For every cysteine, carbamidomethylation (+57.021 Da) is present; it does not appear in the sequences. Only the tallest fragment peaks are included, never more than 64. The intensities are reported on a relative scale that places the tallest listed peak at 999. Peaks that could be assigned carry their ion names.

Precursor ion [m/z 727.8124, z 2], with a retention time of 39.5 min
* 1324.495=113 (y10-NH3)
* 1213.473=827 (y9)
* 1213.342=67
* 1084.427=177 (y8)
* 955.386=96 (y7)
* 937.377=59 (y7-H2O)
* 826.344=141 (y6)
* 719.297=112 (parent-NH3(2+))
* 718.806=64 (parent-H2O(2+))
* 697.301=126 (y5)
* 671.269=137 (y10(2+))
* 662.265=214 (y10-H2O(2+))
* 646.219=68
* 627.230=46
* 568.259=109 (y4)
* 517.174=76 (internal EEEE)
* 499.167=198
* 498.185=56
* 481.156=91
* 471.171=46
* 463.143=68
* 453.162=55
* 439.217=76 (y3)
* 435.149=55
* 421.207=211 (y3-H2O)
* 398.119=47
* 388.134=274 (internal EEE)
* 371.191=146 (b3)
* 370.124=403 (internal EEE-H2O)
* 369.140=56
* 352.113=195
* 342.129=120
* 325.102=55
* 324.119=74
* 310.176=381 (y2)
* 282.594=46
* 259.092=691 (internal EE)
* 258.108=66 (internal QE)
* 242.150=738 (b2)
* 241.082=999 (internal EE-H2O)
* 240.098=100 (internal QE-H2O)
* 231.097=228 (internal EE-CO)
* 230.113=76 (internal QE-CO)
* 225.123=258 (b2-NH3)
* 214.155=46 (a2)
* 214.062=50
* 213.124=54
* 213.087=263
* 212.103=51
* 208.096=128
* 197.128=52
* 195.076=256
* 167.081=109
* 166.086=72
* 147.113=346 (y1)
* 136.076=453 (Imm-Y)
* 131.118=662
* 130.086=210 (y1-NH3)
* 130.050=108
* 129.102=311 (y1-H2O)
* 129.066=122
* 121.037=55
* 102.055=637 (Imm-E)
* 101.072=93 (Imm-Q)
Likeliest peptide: IQEEEEEEEYK [0.99]
Molecular formula: C61H91N13O28 | Neutral mass: 1453.610 Da | Order taken from the database: none

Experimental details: The material is from Brugia malayi. Recorded for this sample: material: whole worms; time: adult male; treatment: PNGase F deglycosylation in 18O water; extract: total tryptic peptides (no enrichment). Protein cleavage by trypsin. Instrument = Q Exactive.